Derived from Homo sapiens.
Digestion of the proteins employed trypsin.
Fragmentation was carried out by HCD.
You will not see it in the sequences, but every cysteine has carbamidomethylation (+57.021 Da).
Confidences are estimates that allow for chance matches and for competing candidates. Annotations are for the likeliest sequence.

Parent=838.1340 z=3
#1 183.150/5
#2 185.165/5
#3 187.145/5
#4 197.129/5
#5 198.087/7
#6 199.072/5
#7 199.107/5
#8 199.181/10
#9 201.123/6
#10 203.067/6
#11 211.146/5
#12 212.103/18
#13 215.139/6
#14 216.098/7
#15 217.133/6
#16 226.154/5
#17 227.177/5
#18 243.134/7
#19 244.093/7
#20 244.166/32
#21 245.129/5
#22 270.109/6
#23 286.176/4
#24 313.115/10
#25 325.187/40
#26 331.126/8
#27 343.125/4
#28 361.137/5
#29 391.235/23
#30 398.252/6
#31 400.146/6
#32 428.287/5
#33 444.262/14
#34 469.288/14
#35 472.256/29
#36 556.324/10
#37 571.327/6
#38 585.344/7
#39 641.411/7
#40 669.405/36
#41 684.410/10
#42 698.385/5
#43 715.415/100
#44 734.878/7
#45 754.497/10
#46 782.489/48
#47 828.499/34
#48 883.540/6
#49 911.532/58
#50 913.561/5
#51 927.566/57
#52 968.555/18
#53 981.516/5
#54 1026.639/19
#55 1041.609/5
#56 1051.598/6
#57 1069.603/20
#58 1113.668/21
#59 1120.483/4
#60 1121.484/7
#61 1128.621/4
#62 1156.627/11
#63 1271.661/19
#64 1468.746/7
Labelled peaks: 244.166 = y2, 391.235 = y3, 715.415 = y6, 828.499 = y7, 927.566 = y8, 1026.639 = y9, 1113.668 = y10, 398.252 = b3, 469.288 = b4, 556.324 = b5, 669.405 = b6, 782.489 = b7, 911.532 = b8, 968.555 = b9, 1069.603 = b10, 1156.627 = b11, 1271.661 = b12, 226.154 = y2-H2O, 698.385 = y6-NH3, 1051.598 = b10-H2O, 1468.746 = b14-H2O, 734.878 = b14-H2O++, 641.411 = a6, 754.497 = a7, 883.540 = a8, 1041.609 = a10, 183.150 = int. IP-CO, 198.087 = int. QS-H2O, 199.181 = int. LL-CO, 201.123 = int. SL, 203.067 = int. SD, 211.146 = int. IP, 212.103 = int. PN, 215.139 = int. LE-CO, 216.098 = int. QS, 217.133 = int. FP-CO, 227.177 = int. LL, 243.134 = int. LE, 244.093 = int. DQ, 245.129 = int. FP, 286.176 = int. SVV, 313.115 = int. SDQ-H2O, 325.187 = int. IPN, 331.126 = int. SDQ, 361.137 = int. GTSD, 472.256 = int. PNLF
Proposed peptide: RQLASLLEGTSDQSVVIPNLFPK
Assignment confidence: 99%
Chemical formula: C112H186N30O35 | Theoretical neutral mass: 2511.3697 Da | Precursor mass error: +4.2 ppm | Explained intensity: 88% | Backbone bonds with an ion: 17 of 22 | From protein: Piezo-type mechanosensitive ion channel component 1 (PIEZO1, Q92508) | Location: 2336-2358 | Protein's organism: Homo sapiens | Precursor neutral mass: 2511.380 Da